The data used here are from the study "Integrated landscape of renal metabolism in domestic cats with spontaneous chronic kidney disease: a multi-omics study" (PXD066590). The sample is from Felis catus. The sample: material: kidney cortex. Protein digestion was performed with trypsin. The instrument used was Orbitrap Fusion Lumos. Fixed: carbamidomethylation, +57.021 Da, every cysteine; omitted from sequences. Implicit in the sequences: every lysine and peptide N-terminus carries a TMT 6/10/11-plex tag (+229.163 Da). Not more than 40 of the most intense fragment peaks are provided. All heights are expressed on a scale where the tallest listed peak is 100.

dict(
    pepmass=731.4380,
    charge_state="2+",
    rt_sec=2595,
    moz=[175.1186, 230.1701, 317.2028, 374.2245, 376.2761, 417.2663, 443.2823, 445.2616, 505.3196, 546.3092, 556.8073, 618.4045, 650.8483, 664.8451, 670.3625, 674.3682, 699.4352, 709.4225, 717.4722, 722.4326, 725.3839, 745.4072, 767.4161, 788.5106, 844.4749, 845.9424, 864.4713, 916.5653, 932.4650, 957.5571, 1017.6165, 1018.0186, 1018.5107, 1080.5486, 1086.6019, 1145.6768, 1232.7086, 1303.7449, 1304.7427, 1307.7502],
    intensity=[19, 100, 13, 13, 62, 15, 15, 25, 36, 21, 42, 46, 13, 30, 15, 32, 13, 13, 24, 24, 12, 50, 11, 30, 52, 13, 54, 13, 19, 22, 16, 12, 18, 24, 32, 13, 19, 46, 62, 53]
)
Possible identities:
1. SGATQAVLEK: 99%
Modifications: only the fixed ones
Calculated mass: 1460.8604 Da
Error: +0.7 ppm
Matched intensity: 56%
Cleavages seen: 9 of 9
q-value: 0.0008
From protein: Very long-chain specific acyl-CoA dehydrogenase, mitochondrial (ACADVL, A0ABI7XNW4)
Stretches of unproven order: none
Assignments: intact tag (230.1701) | b1 (317.2028) | b2 (374.2245) | y1 (376.2761) | a3 (417.2663) | b3 (445.2616) | y2 (505.3196) | b4 (546.3092) | y3 (618.4045) | b5 (674.3682) | y4 (717.4722) | precursor-H2O 2+ (722.4326) | b6 (745.4072) | y5 (788.5106) | b7 (844.4749) | y6 (916.5653) | b8 (957.5571) | y7 (1017.6165) | b9 (1086.6019) | y9 (1145.6768)